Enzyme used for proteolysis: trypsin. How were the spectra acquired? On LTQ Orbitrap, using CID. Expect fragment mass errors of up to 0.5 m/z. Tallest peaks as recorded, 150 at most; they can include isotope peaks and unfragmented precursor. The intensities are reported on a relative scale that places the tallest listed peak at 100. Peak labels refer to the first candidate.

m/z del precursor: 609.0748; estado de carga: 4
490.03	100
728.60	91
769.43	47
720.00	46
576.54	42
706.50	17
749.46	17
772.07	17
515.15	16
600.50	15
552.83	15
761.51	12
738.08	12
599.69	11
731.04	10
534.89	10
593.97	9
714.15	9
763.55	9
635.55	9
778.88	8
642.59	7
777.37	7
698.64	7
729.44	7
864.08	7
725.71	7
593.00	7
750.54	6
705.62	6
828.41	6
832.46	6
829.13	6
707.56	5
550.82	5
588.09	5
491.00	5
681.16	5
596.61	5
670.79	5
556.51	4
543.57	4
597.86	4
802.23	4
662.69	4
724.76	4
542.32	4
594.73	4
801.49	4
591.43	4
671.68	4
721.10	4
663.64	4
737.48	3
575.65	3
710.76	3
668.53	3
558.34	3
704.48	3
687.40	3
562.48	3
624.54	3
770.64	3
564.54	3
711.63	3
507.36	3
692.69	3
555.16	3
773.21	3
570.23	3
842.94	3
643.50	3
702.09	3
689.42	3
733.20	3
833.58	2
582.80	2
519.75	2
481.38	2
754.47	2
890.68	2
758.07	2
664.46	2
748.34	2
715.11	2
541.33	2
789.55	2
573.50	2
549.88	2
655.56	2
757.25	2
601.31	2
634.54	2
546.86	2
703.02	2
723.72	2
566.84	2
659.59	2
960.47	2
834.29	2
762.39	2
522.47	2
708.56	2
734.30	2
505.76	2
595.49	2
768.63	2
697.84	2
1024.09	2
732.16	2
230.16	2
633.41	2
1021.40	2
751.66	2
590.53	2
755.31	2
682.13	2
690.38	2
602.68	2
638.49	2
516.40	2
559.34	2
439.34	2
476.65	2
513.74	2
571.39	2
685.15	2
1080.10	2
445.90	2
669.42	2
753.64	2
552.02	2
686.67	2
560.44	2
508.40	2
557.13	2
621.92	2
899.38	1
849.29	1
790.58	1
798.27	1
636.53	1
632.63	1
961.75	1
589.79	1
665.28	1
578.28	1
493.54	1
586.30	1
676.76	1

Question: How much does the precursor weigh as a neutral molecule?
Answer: With 1.00728 as the proton mass, (m/z − 1.00728) × 4 = 2432.270 Da.

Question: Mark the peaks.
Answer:
635.55  y5
749.46  y6
490.03  y8 2+
534.89  y13 3+
731.04  y18 3+
769.43  y19 3+
704.48  b6
832.46  b7
728.60  b12 2+
600.50  b15 3+
636.53  y5 isotope
750.54  y6 isotope
833.58  b7 isotope

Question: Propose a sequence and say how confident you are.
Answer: KDFNQAKHEEIDTKNLYVIK
Confidence in the match: 98%

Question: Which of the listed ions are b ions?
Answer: b6, b7, b12 and b15.

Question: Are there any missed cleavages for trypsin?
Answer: missed=3; after K1, K7 and K14.

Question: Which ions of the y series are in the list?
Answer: y5, y6, y8, y13, y18 and y19.

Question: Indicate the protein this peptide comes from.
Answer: Small ribosomal subunit protein eS10A (RPS10A, Q08745), residues 25 to 44 (other genes whose proteins hold it: 1).